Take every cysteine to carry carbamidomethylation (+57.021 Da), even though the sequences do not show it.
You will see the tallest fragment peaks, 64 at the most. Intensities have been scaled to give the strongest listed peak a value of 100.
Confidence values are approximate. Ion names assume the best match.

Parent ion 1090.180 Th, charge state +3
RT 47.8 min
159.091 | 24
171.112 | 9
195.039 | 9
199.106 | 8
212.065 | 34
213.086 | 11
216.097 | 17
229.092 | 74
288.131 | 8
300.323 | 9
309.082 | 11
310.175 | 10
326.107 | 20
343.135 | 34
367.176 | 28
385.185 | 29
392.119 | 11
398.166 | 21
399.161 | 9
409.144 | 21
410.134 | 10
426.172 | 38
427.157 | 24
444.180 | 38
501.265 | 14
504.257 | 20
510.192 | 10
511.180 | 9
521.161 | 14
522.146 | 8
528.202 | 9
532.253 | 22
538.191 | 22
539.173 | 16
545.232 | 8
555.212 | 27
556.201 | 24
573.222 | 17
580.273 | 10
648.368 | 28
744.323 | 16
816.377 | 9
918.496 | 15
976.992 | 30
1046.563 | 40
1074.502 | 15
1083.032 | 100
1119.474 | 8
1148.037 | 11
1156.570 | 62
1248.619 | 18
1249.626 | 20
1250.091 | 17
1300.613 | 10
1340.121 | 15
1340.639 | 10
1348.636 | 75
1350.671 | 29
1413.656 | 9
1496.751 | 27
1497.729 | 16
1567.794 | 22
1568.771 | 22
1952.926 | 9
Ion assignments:
- imm W, 159.091
- internal-PT-28, 171.112
- internal-PT, 199.106
- b2-17, 212.065
- internal-PD, 213.086
- internal-NT, 216.097
- b2, 229.092
- internal-TW, 288.131
- y2, 310.175
- b3-17, 326.107
- b3, 343.135
- internal-PTW-18, 367.176
- internal-PTW, 385.185
- internal-PDGQ, 398.166
- b4-18, 426.172
- b4-17, 427.157
- b4, 444.180
- internal-PTWF, 532.253
- a5, 545.232
- b5-18, 555.212
- b5-17, 556.201
- b5, 573.222
- y5, 648.368
- y18(2+), 976.992
- y9, 1046.563
- y20-17(2+), 1074.502
- y20(2+), 1083.032
- y21-17(2+), 1148.037
- y21(2+), 1156.570
- y11, 1248.619
- y22(2+), 1249.626
- y24-17(2+), 1340.121
- y24(2+), 1348.636
- y13, 1496.751
- y14, 1567.794
- y28-18(2+), 1568.771
Possible identities: {"NNNTEPTWFPDGQSLAFTSDQGGRPQIYK": 0.99}
Elemental formula: C144H210N40O48 | Matched intensity: 74% | Bond coverage: 14 of 28 | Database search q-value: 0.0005 | Order taken from the database: P6-T7, P10-D11, G12-L15, F17-T18, S19-D20, Q21-R24, P25-I27, Y28-K29

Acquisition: The digesting enzyme was trypsin. Acquired on Q Exactive HF-X.